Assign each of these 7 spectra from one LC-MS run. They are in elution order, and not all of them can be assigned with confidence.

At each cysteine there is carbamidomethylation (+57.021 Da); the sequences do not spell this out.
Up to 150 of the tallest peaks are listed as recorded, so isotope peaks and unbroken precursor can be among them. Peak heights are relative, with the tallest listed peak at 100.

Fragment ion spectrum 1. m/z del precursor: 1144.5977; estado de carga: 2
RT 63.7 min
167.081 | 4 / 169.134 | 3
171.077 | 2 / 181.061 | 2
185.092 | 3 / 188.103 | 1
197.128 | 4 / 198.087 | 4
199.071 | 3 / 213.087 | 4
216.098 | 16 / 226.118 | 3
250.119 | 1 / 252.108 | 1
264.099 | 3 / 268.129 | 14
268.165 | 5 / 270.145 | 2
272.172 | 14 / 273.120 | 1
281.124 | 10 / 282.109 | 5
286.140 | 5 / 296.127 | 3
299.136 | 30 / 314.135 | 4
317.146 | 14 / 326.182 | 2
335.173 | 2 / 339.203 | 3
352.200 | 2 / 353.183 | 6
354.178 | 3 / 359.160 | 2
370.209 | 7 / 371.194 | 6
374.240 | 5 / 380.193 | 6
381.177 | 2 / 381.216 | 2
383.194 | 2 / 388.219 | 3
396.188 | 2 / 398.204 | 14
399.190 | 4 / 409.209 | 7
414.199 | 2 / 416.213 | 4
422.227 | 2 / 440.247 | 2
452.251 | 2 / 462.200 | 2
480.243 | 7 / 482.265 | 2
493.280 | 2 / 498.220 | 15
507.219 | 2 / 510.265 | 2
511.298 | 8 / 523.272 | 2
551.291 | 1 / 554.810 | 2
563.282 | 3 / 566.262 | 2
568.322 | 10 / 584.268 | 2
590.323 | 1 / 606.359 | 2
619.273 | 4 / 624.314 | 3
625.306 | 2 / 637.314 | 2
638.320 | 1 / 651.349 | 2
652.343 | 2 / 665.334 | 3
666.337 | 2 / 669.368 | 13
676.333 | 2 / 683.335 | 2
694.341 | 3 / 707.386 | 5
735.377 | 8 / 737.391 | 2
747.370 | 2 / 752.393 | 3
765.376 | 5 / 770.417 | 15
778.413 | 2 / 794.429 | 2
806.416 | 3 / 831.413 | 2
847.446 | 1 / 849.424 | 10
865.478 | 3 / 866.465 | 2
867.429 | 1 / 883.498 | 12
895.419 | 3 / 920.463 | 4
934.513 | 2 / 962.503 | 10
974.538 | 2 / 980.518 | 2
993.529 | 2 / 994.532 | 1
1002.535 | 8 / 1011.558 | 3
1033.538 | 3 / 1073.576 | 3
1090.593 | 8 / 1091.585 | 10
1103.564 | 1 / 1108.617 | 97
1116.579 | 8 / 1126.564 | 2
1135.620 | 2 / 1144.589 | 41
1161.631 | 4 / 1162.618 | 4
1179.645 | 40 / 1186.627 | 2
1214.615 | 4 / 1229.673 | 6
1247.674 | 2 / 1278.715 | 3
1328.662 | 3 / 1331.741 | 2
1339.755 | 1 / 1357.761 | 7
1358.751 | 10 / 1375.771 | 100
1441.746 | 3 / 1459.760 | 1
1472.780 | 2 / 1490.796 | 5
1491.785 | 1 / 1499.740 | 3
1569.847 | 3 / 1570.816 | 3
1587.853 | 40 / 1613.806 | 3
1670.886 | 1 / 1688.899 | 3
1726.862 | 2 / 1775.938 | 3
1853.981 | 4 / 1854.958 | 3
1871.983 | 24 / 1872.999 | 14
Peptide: QSTVPSTPDPVAPQLTTGHNLK
Estimated confidence: probable
Assigned peaks: 1375.771 [y13]; 1108.617 [y10]; 1179.645 [y11]; 1587.853 [y15]; 299.136 [b3-H2O]; 216.098 [b2]; 498.220 [internal PSTPD]; 770.417 [y7]; 317.146 [b3]; 398.204 [b4-H2O]; 268.129 [internal PST-H2O]; 669.368 [y6]; 883.498 [y8]; 1091.585 [y10-NH3]; 1358.751 [y13-NH3]; 568.322 [y5]; 1090.593 [y10-H2O]; 511.298 [y4]; 480.243 [internal PDPVA]; 1357.761 [y13-H2O]; 409.209 [internal PDPV]; 286.140 [internal PST]; 268.165 [internal PVA]; 1490.796 [y14]; 374.240 [y3]; 399.190 [b4-NH3]; 213.087 [internal PD]; 1162.618 [y11-NH3]; 167.081 [internal PS-H2O]; 416.213 [b4]; 198.087 [b2-H2O]; 197.128 [internal VP]; 1161.631 [y11-H2O]; 314.135 [internal TPD]; 1854.958 [y18-H2O]; 1570.816 [y15-NH3]; 169.134 [internal VP-CO]; 388.219 [a4]; 296.127 [internal TPD-H2O]; 1278.715 [y12]; 185.092 [internal PS]; 1569.847 [y15-H2O]; 226.118 [internal PQ]; 1011.558 [y9]; 895.419 [b9-H2O]; 199.071 [b2-NH3]; 1775.938 [y17]; 1688.899 [y16]; 339.203 [internal PQL]; 794.429 [y15++]; 1472.780 [y14-H2O]; 652.343 [y6-NH3]; 737.391 [y14-NH3++]; 493.280 [internal PVAPQ]; 606.359 [internal PVAPQL]; 683.335 [b7-H2O]; 383.194 [internal PSTP]; 188.103 [a2]; 590.323 [y11++]; 551.291 [y5-NH3]; 1670.886 [y16-H2O]; 252.108 [internal HN]

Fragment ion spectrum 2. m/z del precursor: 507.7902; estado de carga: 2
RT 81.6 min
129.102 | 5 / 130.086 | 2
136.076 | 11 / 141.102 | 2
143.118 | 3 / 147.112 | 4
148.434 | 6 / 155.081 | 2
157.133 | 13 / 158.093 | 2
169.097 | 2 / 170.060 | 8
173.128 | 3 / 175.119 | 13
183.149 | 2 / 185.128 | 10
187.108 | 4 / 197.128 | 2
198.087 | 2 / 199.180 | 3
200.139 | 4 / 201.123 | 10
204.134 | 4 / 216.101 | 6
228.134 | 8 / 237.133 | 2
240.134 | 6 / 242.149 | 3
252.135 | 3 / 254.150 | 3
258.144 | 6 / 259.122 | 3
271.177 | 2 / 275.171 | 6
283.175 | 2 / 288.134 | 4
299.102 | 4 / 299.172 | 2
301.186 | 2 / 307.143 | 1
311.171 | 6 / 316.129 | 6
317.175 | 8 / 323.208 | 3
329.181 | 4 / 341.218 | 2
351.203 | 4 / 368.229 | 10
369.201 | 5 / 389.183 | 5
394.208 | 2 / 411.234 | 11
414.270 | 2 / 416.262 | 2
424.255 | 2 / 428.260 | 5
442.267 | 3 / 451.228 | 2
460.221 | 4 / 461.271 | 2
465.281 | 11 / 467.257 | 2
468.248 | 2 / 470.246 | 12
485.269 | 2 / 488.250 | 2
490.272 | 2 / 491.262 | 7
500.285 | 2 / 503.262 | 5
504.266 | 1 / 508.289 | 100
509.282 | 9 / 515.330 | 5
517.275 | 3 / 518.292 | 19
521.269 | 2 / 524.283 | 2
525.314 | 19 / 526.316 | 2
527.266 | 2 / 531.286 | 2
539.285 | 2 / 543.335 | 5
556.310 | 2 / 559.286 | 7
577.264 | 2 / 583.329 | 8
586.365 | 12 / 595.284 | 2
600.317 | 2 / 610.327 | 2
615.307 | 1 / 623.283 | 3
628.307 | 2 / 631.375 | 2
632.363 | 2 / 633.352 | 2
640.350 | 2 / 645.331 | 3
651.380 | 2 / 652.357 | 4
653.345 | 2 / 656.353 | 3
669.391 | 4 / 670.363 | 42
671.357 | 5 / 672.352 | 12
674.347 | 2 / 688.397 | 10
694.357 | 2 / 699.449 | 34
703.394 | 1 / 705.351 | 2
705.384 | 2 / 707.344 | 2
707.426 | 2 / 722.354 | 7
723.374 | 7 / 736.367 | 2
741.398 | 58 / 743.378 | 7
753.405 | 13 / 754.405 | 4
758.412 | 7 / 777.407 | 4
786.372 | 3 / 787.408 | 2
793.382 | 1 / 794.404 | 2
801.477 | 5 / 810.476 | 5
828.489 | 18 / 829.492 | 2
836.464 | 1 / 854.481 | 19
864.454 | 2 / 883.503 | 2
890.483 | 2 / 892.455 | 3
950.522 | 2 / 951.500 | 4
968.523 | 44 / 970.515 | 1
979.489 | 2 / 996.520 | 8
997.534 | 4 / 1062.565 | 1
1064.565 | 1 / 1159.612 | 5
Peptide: WELAVQLR
Estimated confidence: probable
Assigned peaks: 699.449 [y6]; 828.489 [y7]; 175.119 [y1]; 586.365 [y5]; 316.129 [b2]; 515.330 [y4]; 810.476 [y7-H2O]; 288.134 [a2]; 416.262 [y3]; 271.177 [y2-NH3]; 158.093 [y1-NH3]; 829.492 [y7 isotope]
Likely co-fragmented peptide: VPYQAYLGIGSVAGK/3 at m/z 508.28, with 147.112 [y1]; 197.128 [b2]; 204.134 [y2]; 275.171 [y3]; 461.271 [y5]; 488.250 [b4]; 518.292 [y6]; 559.286 [b5]; 631.375 [y7]; 688.397 [y8]; 722.354 [b6]; 801.477 [y9]; 892.455 [b8]; 1062.565 [b10]

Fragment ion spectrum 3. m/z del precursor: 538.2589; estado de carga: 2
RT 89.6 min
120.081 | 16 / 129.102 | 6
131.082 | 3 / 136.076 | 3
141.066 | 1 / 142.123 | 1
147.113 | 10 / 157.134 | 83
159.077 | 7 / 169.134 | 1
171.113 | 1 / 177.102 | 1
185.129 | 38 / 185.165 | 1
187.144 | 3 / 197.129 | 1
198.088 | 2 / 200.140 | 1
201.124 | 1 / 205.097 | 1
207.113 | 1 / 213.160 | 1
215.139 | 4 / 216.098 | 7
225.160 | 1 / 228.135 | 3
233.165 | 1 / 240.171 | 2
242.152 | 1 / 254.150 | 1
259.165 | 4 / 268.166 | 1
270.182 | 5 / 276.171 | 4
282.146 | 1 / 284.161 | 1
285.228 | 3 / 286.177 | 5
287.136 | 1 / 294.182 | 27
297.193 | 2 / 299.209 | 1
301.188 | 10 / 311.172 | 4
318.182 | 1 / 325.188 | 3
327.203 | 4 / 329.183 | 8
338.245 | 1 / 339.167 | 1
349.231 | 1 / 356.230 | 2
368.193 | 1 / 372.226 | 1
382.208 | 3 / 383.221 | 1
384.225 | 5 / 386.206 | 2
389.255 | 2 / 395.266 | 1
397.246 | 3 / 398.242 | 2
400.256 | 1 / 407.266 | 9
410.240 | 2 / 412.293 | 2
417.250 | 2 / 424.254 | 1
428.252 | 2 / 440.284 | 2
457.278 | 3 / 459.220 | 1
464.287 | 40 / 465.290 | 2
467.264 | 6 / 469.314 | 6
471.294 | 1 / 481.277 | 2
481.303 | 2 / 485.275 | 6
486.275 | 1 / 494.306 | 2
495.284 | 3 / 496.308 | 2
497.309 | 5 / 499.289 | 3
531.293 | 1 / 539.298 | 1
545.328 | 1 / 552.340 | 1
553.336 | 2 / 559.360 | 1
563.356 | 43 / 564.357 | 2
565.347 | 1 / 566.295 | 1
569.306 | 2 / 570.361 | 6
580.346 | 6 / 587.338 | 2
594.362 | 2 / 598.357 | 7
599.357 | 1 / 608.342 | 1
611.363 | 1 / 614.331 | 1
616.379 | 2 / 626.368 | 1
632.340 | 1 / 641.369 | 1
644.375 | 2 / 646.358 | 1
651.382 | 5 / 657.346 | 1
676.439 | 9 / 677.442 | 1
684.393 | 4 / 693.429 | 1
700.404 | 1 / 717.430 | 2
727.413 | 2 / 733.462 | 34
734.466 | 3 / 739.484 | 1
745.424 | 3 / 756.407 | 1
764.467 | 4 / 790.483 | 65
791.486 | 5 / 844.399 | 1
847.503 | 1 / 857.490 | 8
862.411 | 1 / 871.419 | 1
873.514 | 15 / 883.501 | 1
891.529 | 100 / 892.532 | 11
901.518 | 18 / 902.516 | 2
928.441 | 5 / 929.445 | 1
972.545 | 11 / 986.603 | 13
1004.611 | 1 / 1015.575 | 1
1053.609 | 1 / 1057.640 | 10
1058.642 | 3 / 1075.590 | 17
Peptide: FGDDFSIFK
Estimated confidence: probable
Assigned peaks: 294.182 [y2]; 120.081 [immonium F]; 147.113 [y1]; 407.266 [y3]; 129.102 [y1-H2O]; 928.441 [y8]; 276.171 [y2-H2O]; 389.255 [y3-H2O]; 929.445 [y8 isotope]; 871.419 [y7]; 205.097 [b2]; 177.102 [a2]; 641.369 [y5]

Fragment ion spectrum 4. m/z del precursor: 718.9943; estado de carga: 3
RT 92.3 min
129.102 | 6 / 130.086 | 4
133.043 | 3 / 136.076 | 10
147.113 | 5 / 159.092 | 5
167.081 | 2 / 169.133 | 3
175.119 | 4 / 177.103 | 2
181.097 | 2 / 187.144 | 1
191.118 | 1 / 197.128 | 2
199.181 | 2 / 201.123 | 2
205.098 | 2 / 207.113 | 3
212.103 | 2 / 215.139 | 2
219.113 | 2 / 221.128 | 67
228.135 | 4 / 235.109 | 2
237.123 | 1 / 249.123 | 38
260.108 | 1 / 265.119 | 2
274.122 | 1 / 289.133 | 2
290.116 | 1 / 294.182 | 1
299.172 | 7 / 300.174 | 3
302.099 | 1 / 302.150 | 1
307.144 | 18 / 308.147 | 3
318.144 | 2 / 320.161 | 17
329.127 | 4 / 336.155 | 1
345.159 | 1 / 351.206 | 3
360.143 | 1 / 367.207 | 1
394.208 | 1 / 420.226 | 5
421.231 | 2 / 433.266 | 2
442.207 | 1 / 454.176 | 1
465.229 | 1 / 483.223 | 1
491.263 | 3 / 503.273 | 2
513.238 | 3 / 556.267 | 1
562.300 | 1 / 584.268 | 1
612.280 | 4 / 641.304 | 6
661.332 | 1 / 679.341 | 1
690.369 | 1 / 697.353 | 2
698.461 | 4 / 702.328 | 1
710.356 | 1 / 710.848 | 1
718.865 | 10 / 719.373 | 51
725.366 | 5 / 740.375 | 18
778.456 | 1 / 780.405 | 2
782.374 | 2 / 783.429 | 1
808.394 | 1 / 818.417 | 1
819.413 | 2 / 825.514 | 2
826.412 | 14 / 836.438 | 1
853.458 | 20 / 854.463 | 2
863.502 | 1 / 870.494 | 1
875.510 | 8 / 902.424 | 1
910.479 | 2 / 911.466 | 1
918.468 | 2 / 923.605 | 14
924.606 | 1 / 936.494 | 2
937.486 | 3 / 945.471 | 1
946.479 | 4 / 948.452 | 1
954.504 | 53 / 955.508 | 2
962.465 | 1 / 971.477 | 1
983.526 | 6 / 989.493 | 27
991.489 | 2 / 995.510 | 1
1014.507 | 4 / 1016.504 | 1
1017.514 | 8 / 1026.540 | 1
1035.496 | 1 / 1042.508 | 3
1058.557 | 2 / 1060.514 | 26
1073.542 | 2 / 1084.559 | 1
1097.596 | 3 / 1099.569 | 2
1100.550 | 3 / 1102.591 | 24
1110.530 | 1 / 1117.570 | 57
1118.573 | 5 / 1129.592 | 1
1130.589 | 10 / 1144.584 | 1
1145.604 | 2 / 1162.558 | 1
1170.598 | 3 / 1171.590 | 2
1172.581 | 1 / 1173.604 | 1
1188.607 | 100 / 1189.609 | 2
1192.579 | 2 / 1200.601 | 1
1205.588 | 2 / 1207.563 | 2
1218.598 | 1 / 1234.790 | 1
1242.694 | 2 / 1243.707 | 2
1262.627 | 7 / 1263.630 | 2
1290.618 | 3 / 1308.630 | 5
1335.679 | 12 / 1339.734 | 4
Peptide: FTVDEGLWGDSEETEELAK
Estimated confidence: possible
Assigned peaks: 221.128 [a2]; 249.123 [b2]; 129.102 [y1-H2O]; 147.113 [y1]; 159.092 [immonium W]; 130.086 [y1-NH3]; 819.413 [y7]; 201.123 [y2-NH3]; 782.374 [y14++]; 948.452 [b8]; 690.369 [y6]; 1035.496 [y9]

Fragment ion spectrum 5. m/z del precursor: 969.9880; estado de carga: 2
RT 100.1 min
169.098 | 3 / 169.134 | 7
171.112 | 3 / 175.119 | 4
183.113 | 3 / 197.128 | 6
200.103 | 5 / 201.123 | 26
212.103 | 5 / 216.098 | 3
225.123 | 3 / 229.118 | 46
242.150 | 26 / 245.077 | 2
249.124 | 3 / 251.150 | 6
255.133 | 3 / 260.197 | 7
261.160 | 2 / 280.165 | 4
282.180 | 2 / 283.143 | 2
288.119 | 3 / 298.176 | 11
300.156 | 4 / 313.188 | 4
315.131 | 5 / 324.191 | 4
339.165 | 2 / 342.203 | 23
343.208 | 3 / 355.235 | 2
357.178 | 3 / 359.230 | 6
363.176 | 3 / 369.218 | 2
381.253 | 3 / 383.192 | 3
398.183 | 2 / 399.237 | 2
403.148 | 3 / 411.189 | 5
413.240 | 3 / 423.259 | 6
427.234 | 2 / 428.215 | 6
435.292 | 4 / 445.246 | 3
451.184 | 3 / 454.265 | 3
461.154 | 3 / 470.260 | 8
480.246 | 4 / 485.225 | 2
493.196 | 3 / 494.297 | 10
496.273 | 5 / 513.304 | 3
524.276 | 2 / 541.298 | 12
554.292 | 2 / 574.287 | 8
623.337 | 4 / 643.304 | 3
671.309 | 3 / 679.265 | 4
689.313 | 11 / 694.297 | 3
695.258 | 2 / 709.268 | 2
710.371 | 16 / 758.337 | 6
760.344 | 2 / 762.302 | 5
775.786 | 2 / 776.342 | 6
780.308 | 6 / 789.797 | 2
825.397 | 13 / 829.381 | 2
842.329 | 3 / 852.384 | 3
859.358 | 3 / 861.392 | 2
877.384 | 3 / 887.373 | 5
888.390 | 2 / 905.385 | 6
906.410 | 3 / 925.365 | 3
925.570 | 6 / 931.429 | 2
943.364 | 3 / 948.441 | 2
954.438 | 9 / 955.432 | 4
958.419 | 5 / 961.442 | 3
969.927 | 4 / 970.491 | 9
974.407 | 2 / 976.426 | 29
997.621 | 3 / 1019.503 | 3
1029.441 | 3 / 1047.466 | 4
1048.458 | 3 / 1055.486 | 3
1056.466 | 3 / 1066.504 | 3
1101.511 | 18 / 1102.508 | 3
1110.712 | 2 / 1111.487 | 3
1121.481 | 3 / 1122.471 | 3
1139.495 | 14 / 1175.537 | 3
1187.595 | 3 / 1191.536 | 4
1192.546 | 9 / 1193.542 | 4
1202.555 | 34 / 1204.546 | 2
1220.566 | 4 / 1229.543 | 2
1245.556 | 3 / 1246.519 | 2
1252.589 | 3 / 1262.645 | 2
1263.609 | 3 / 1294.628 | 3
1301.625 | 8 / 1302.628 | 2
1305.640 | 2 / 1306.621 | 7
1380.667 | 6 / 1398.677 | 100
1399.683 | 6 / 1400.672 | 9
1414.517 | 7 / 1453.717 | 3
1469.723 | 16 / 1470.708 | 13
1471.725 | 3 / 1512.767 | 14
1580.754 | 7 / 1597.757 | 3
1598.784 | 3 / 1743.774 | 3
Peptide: DLLQAPVTFEDSEAYIK
Estimated confidence: confident
Assigned peaks: 1398.677 [y12]; 229.118 [b2]; 1202.555 [y10]; 201.123 [a2]; 242.150 [internal LQ]; 342.203 [b3]; 1101.511 [y9]; 1469.723 [y13]; 710.371 [y6]; 825.397 [y7]; 541.298 [b5]; 689.313 [internal PVTFED]; 298.176 [internal PVT]; 494.297 [y4]; 954.438 [y8]; 574.287 [internal PVTFE]; 1301.625 [y11]; 470.260 [b4]; 169.134 [internal PV-CO]; 1580.754 [y14-NH3]; 260.197 [y2]; 1380.667 [y12-H2O]; 197.128 [internal PV]; 423.259 [y3]; 1399.683 [y12 isotope]; 200.103 [internal QA]; 324.191 [b3-H2O]; 623.337 [y5]; 280.165 [internal PVT-H2O]; 313.188 [internal LQA]; 451.184 [internal SEAY]; 493.196 [internal TFED]; 288.119 [internal SEA]; 513.304 [a5]; 249.124 [internal TF]; 1102.508 [y9 isotope]; 343.208 [b3 isotope]; 461.154 [internal EDSE]; 445.246 [internal PVTF]; 403.148 [internal DSEA]; 169.098 [internal AP]; 355.235 [internal LLQ]; 245.077 [internal ED]; 524.276 [b5-NH3]; 1302.628 [y11 isotope]

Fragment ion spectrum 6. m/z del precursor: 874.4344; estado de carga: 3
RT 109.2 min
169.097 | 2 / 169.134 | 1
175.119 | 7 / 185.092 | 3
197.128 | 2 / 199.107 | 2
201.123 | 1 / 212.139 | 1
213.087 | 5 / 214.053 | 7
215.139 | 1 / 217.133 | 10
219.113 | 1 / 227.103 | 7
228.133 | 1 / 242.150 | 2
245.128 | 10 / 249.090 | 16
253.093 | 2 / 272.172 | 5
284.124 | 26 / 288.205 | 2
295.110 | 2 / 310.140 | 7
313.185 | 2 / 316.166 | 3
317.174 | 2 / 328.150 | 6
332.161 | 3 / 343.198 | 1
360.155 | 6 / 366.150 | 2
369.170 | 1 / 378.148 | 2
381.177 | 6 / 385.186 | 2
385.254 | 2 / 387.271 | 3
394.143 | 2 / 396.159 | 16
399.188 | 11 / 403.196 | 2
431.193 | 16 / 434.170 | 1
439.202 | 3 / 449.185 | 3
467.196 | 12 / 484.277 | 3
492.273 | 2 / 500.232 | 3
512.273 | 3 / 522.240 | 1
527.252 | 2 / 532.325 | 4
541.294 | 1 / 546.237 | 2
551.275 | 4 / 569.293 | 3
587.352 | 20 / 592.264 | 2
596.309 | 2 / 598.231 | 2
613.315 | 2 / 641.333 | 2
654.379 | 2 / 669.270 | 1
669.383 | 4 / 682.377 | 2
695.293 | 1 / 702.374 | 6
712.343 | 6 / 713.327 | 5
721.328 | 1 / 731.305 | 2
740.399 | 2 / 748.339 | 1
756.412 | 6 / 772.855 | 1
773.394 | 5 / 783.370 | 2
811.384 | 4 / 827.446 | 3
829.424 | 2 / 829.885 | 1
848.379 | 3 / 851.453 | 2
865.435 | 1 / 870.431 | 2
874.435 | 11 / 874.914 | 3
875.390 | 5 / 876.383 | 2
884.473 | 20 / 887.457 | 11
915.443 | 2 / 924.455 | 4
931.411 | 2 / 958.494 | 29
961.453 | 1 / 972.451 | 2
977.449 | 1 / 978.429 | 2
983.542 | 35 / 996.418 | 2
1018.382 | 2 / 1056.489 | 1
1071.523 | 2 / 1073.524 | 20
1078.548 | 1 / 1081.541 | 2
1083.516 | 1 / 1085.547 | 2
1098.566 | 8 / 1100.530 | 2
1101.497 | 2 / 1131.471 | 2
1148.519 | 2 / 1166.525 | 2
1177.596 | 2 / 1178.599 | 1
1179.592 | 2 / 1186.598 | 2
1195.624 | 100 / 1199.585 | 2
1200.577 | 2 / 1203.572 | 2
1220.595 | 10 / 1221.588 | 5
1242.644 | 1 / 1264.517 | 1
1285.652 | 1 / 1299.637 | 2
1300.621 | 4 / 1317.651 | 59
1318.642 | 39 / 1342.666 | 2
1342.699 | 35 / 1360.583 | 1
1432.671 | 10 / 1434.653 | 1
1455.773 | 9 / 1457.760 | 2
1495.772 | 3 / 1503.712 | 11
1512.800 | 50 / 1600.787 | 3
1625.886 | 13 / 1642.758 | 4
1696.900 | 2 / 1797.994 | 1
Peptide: TM[Oxidation]FAMPETAIGLFPDVGASHFLPR
Estimated confidence: confident
Assigned peaks: 1195.624 [y11]; 1512.800 [y14]; 1342.699 [y12]; 983.542 [y9]; 884.473 [y8]; 249.090 [b2]; 396.159 [b3]; 1625.886 [y15]; 467.196 [b4]; 399.188 [internal PETA]; 874.435 [precursor+++]; 217.133 [internal FP-CO]; 245.128 [internal FP]; 1455.773 [y13]; 1098.566 [y10]; 310.140 [internal PET-H2O]; 175.119 [y1]; 227.103 [internal PE]; 328.150 [internal PET]; 360.155 [internal FPD]; 756.412 [y6]; 272.172 [y2]; 213.087 [internal PD]; 669.383 [y5]; 532.325 [y4]; 569.293 [internal PETAIG]; 512.273 [internal PETAI]; 332.161 [b3-CH4SO]; 449.185 [b4-H2O]; 185.092 [b2-CH4SO]; 1495.772 [y14-NH3]; 827.446 [y7]; 439.202 [a4]; 1177.596 [y11-H2O]; 996.418 [b9]; 492.273 [y9++]; 403.196 [b4-CH4SO]; 1696.900 [y16]; 199.107 [internal PE-CO]; 366.150 [internal M[Oxidation]FA]; 378.148 [b3-H2O]; 242.150 [internal AIG]; 1081.541 [y10-NH3]; 1166.525 [b11]; 1148.519 [b11-H2O]; 598.231 [b5]; 385.254 [y3]; 295.110 [internal M[Oxidation]F]; 695.293 [b6]; 1178.599 [y11-H2O isotope]; 228.133 [internal VGA]; 219.113 [internal FA]; 343.198 [internal TAIG]

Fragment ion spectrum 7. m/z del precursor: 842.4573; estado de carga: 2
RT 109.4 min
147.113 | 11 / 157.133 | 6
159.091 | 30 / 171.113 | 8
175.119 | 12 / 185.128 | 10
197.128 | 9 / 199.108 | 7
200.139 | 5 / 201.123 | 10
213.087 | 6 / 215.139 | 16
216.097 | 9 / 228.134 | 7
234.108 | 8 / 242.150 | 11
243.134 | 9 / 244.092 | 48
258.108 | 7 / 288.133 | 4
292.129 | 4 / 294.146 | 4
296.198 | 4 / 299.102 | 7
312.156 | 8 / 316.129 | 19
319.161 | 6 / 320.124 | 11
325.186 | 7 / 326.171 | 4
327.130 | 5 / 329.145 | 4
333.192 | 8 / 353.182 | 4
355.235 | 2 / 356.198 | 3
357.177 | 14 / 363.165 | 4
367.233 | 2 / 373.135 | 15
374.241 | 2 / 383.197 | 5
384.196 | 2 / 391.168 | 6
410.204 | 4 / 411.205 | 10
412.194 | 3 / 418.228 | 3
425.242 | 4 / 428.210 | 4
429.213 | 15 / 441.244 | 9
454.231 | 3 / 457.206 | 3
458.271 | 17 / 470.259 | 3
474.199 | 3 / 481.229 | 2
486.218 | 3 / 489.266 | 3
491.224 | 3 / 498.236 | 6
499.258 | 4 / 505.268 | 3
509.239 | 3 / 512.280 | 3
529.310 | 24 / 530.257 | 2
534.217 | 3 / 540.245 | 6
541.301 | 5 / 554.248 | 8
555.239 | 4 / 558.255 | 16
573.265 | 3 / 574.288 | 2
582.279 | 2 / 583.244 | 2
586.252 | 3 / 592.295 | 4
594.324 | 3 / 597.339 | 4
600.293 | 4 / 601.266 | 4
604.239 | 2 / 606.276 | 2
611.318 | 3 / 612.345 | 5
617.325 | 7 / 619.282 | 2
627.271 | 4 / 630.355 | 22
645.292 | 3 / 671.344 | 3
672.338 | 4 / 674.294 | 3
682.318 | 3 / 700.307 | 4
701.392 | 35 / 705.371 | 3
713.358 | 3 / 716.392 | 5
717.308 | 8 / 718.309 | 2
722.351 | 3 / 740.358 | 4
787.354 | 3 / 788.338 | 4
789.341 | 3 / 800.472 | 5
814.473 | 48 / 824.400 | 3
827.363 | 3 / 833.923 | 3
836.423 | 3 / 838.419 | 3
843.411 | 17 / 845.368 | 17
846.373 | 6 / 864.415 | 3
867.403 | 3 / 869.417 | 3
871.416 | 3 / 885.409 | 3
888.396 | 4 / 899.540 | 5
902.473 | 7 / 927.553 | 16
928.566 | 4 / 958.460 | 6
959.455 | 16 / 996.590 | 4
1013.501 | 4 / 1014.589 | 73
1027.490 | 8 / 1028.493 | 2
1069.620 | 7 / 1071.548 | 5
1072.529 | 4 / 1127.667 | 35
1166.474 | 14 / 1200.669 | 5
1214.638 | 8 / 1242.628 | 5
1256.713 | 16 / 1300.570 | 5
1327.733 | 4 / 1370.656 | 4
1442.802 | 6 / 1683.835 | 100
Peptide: DQILALQWVQDNIK
Estimated confidence: probable
Assigned peaks: 244.092 [b2]; 159.091 [immonium W]; 357.177 [b3]; 147.113 [y1]; 216.097 [a2]; 902.473 [y7]; 617.325 [y5]; 716.392 [y6]; 541.301 [b5]; 1013.501 [y8-NH3]; 1327.733 [y11]; 600.293 [y5-NH3]; 470.259 [b4]; 489.266 [y4]; 374.241 [y3]
Likely co-fragmented peptide: NEELMGIVGLTPVWK/2 at m/z 843.45, with 333.192 [y2]; 373.135 [b3]; 486.218 [b4]; 529.310 [y4]; 899.540 [y8]; 1442.802 [y13]

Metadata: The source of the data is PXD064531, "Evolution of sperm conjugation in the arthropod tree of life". Experimental condition: organism: Cuerna striata; material: spermatostyles (pooled from several males); extract: SDS-PAGE gel slice, in-gel tryptic digest; fraction: gel slice 3. Digestion protease: trypsin. Instrument | Orbitrap Fusion Lumos.